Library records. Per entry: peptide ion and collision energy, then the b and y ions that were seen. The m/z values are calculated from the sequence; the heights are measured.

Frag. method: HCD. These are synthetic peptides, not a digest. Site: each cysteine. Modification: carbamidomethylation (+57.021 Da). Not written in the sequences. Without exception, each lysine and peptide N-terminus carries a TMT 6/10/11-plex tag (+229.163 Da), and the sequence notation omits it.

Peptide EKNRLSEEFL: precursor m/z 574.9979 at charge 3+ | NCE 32
132.102 33 y1
279.170 26 y2
358.739 1 b2^2
359.213 3 b1
415.760 3 b3^2
493.811 4 b4^2
550.353 3 b5^2
593.869 3 b6^2
658.390 14 b7^2
682.890 5 y9^2
722.912 100 b8^2
796.446 44 b9^2
1007.516 1 y8

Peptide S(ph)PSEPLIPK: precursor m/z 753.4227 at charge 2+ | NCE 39
376.276 12 y1
397.169 21 b1
473.328 100 y2
586.413 8 y3
710.296 4 b4
796.549 12 y5
920.433 2 b6
1033.517 1 b7
1109.677 3 y8

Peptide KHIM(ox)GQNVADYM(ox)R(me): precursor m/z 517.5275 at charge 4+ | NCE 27
189.135 4 y1
250.120 2 y3^2
307.634 2 y4^2
328.874 3 b4^3
336.170 4 y2
343.152 6 y5^2
347.881 1 b5^3
362.747 3 b2^2
390.567 17 b6^3
392.687 3 y6^2
428.581 97 b7^3
461.604 48 b8^3
485.283 3 b9^3
492.807 8 b4^2
499.233 18 y3
521.318 3 b5^2
523.625 4 b10^3
585.347 23 b6^2
614.260 43 y4
642.368 100 b7^2
685.297 74 y5
691.903 14 b8^2
727.421 3 b9^2
784.366 6 y6
784.935 2 b10^2
898.409 3 y7

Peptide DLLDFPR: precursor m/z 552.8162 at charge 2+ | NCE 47
175.119 88 y1
272.172 37 y2
345.197 100 b1
419.240 100 y3
458.281 63 b2
534.267 5 y4
571.365 26 b3
647.351 3 y5
686.392 95 b4
760.435 18 y6
833.461 2 b5

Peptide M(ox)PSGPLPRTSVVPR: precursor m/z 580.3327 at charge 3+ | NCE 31
175.119 17 y1
377.206 17 b1
618.312 17 b4
658.388 17 y6
681.896 100 y13^2
684.879 17 b11^2
734.413 33 b12^2

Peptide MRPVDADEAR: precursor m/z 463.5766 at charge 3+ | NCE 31
175.119 28 y1
246.156 57 y2
259.160 10 b2^2
361.211 7 b1
375.199 28 y3
414.734 58 b5^2
450.252 4 b6^2
490.226 11 y4
507.766 100 b7^2
561.263 50 y5
572.287 90 b8^2
607.805 20 b9^2
676.290 34 y6
775.358 6 y7
828.460 3 b5
872.411 20 y8
1014.524 4 b7

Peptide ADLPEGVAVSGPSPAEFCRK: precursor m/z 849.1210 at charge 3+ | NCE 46
301.207 12 b1
376.276 13 y1
416.234 100 b2
420.242 2 y4^2
529.318 45 b3
532.377 2 y2
568.808 2 y7^2
626.371 2 b4
692.407 1 y3
755.414 8 b5
812.435 27 b6
839.476 2 y4
911.504 6 b7
982.541 4 b8
1136.608 3 y7
1320.693 1 y9
1377.715 2 y10
1464.747 2 y11

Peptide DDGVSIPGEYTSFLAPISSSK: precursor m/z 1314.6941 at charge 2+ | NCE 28
345.197 8 b1
376.276 8 y1
460.224 39 b2
463.308 6 y2
550.340 8 y3
616.314 16 b4
637.372 11 y4
703.346 22 b5
816.430 100 b6
847.509 71 y6
906.983 6 y15^2
918.546 25 y7
1031.630 11 y8
1099.547 9 b9
1178.698 6 y9
1262.610 5 b10
1265.730 7 y10
1366.778 7 y11
1529.841 11 y12
1597.758 5 b13
1710.842 6 b14
1781.880 14 b15
1812.958 29 y15